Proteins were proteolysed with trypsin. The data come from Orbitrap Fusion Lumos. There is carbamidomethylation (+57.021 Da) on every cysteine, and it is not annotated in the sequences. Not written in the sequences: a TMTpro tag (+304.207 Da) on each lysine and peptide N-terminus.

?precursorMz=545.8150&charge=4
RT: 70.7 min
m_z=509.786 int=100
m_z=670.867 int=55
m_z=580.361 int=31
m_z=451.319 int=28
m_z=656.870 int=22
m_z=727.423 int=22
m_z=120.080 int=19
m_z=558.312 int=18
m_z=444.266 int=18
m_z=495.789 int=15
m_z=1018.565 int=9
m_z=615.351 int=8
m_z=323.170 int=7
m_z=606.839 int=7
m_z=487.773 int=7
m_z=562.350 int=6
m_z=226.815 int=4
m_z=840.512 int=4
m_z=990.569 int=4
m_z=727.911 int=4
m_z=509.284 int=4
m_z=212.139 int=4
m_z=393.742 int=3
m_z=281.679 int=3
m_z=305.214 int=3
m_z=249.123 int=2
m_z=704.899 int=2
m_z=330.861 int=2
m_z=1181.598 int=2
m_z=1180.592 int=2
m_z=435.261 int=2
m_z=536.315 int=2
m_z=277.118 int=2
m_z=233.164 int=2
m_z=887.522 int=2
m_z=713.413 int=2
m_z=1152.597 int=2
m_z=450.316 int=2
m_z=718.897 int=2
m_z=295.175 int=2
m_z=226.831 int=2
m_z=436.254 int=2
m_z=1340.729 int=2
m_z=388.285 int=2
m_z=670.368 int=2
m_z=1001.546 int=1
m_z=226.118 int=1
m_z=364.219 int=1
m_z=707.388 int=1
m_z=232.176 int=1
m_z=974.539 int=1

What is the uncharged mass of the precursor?
By the relation M = (m/z − 1.00728) × 4, M is 2179.231 Da.

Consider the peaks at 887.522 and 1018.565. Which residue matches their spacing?
It works out to 131.043, which fits methionine (M) (residue mass 131.040).

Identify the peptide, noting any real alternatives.
1) RVPETMPPQLFEK - 99%

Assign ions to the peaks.
y1 451.32, y2 580.36, y3 727.42, y3(2+) 364.22, y4 840.51, b4(2+) 393.74, b5 887.52, b5(2+) 444.27, b6 1018.57, b6(2+) 509.79, b7(2+) 558.31, b8(2+) 606.84, b9 1340.73, b9(2+) 670.87, y2-H2O 562.35, y2-H2O(2+) 281.68, b5-H2O(2+) 435.26, b6-NH3 1001.55, b10-NH3(2+) 718.90, a6 990.57, internal PQ 226.12, internal FE-CO 249.12, internal FE 277.12, internal PPQ 323.17, internal PPQL 436.25, immonium F 120.08, intact tag 305.21

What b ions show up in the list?
b4, b5, b6, b7, b8 and b9.

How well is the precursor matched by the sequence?
From the calculated m/z, 545.8153, an error of -0.5 ppm follows.

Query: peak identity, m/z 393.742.
The peak at m/z 393.742 belongs to b4(2+), i.e. the first 4 residues (RVPE), charge 2+.